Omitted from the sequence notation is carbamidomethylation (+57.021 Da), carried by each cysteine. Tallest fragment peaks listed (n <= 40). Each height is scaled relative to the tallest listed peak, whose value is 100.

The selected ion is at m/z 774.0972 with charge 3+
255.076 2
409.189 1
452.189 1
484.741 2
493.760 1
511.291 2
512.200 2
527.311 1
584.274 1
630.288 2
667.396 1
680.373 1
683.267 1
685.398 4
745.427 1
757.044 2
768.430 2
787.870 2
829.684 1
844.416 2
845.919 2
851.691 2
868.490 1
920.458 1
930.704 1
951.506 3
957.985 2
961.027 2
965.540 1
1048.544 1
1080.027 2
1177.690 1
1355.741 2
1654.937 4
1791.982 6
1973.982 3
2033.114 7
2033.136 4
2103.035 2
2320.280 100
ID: SSILQHERPPPLPTTPTPVPR
Assignment confidence: high, 90%
Calculated monoisotopic mass: 2319.2699 Da | Mass error: -0.1 ppm | Intensity explained: 71% | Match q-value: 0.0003 | Neutral mass: 2319.270 Da
Marked peaks: y8 (868.490) | y9 (965.540) | y13++ (685.398) | y15 (1654.937) | y16 (1791.982) | y18 (2033.136) | b8 (951.506) | b9 (1048.544) | b12 (1355.741) | b5-H2O (511.291) | precursor-NH3+++ (768.430) | precursor (2320.280)

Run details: Sample species: Homo sapiens. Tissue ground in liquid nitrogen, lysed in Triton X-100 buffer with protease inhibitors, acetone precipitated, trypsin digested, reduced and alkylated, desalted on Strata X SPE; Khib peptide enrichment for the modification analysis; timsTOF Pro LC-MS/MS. Protein cleavage by trypsin. Which instrument? timsTOF Pro. Fragments with a clear isotope pattern were recalculated as singly charged ions.